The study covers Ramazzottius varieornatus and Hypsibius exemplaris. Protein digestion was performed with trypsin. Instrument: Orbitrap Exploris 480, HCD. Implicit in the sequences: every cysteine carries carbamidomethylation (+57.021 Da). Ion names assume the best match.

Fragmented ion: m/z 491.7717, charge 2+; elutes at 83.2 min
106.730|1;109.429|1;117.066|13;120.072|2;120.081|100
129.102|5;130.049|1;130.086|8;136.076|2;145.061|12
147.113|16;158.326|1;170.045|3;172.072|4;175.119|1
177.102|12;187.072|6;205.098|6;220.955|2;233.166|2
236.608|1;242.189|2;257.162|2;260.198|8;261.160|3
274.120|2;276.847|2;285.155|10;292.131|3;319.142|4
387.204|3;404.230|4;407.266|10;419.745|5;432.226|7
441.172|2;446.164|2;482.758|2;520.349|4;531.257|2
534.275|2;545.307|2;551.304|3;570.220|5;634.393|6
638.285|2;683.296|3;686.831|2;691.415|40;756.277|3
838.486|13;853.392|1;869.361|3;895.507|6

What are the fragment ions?
- 147.113: y1 +K
- 260.198: y2 +I
- 407.266: y3 +F
- 520.349: y4 +I
- 634.393: y5 +N
- 691.415: y6 +G
- 838.486: y7 +F
- 419.745: y7²⁺
- 895.507: y8 +G
- 145.061: b2 +SG
- 292.131: b3 +F
- 129.102: y1-H2O
- 130.086: y1-NH3
- 242.189: y2-H2O
- 274.120: b3-H2O
- 446.164: b5-NH3
- 117.066: a2
- 172.072: internal-GN
- 177.102: internal-GF-CO
- 205.098: internal-GF
- 233.166: internal-IF-CO
- 261.160: internal-IF
- 285.155: internal-GNI
- 319.142: internal-FGN
- 432.226: internal-FGNI
- 120.081: immonium F

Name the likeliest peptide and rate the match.
SGFGNIFIK (secure, 99%)

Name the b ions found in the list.
b2 and b3.